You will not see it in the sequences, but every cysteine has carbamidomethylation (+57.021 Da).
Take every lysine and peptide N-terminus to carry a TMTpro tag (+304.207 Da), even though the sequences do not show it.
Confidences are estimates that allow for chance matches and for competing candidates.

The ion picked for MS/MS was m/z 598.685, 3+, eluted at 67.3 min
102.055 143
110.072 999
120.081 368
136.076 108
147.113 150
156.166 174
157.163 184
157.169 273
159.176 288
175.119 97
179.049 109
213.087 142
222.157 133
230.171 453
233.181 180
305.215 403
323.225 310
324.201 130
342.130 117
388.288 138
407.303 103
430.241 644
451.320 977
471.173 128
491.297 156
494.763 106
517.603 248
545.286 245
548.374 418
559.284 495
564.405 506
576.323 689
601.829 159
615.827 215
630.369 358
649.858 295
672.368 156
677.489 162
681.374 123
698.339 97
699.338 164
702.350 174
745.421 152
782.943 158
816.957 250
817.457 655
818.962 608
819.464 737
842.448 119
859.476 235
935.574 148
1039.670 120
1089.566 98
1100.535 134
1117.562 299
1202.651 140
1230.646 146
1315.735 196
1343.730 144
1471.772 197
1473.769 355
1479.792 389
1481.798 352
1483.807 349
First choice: WRPDEEILK - 0.99
Mods: only the fixed ones; Theoretical neutral mass: 1793.0333 Da; Share of listed intensity explained: 36%; Cleavages seen: 7 of 8; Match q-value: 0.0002; Source protein: RNA-binding protein RO60 (RO60, P10155); Residues: 343-351; Protein's organism: Homo sapiens; Observed mass: 1793.033 Da; Order not shown by the fragments: P3-D4
Fragment annotation: y(1) (451.320); y(2) (564.405); y(3) (677.489); y(5) (935.574); b(1) (491.297); b(2)^2 (324.201); b(4) (859.476); b(4)^2 (430.241); b(5)^2 (494.763); b(6) (1117.562); b(6)^2 (559.284); b(7) (1230.646); b(7)^2 (615.827); b(8) (1343.730); b(8)^2 (672.368); b(2)-NH3 (630.369); b(4)-NH3 (842.448); b(6)-NH3 (1100.535); a(6) (1089.566); a(7) (1202.651); a(8) (1315.735); PDE internal (342.130); PDEE internal (471.173); E immonium (102.055); cleaved tag (305.215)

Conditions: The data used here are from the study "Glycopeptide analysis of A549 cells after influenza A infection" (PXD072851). Sample details: organism: Homo sapiens; influenza A virus; strain: A549; material: cells; fraction: F13. The digesting enzyme was trypsin. Method used for fragmentation: HCD.